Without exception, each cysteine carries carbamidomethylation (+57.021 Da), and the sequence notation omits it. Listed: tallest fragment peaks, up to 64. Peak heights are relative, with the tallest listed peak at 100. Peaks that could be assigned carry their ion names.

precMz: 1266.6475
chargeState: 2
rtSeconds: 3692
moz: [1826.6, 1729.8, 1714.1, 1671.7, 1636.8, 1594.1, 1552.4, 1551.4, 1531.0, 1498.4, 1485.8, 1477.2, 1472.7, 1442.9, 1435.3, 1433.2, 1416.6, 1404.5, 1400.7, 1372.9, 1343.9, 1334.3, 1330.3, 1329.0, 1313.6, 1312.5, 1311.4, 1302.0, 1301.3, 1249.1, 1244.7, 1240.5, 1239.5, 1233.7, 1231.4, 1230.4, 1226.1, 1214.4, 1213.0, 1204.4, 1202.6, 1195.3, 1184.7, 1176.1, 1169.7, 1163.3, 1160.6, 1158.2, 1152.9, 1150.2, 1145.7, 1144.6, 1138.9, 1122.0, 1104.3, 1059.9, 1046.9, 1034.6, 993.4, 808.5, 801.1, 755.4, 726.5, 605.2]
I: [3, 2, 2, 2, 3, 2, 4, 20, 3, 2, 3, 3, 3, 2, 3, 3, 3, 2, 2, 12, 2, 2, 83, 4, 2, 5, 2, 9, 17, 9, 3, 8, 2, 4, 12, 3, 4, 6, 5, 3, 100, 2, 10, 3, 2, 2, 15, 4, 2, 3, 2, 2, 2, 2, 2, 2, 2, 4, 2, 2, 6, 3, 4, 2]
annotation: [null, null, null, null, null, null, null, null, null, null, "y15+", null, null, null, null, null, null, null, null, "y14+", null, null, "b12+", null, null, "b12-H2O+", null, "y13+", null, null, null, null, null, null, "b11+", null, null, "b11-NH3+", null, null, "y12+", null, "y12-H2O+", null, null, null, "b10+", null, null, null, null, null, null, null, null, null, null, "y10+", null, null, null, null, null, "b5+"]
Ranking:
1. (fo)-TCDSITLNNIAVPAGTTLDLSSLK | low

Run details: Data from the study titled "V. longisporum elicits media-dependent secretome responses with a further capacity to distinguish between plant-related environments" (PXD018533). Species: Verticillium longisporum. Supernatant proteins precipitated with TCA/acetone, separated by 12% SDS-PAGE, lanes cut into ten slices, in-gel trypsin digestion; C18 PepMap nano-LC with LTQ Velos Pro MS/MS; Proteome Discoverer Sequest/Mascot search, spectral counting. The sample: strain: Vl43; material: culture supernatant (exoproteome); medium: simulated xylem medium; time: 4 days in test medium after 4 days pre-culture. Proteins were subjected to digestion with trypsin. Instrument: LTQ Orbitrap Velos; fragmentation: CID. Fragment masses are of low resolution, good to about 0.5 m/z.